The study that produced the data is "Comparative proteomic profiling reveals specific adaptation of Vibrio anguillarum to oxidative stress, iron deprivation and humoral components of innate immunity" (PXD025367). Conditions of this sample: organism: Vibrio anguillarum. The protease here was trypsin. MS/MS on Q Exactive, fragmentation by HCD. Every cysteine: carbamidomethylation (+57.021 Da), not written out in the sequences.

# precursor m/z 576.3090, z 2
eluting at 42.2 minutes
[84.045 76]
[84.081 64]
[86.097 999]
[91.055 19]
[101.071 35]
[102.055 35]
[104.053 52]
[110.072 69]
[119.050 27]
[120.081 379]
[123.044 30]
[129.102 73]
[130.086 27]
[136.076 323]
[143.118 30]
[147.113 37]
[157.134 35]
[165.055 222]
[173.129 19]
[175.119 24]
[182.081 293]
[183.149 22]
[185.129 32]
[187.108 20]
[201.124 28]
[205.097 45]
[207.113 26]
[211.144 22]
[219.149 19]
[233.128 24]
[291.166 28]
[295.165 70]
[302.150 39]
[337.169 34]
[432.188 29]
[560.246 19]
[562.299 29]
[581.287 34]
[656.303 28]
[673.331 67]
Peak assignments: 182.081 = y_1, 295.165 = y_2, 211.144 = b_2, 673.331 = b_6, 656.303 = b_6-NH3, 183.149 = a_2, 157.134 = int. LA-CO, 185.129 = int. LA, 432.188 = int. PYGN, 560.246 = int. PYGNQ, 84.045 = immonium Q-NH3, 86.097 = immonium L/I, 101.071 = immonium Q, 136.076 = immonium Y
Best candidate: LPYGNQLALY
Est. probability: 0.75
Other contenders: another sequence or form - 0.25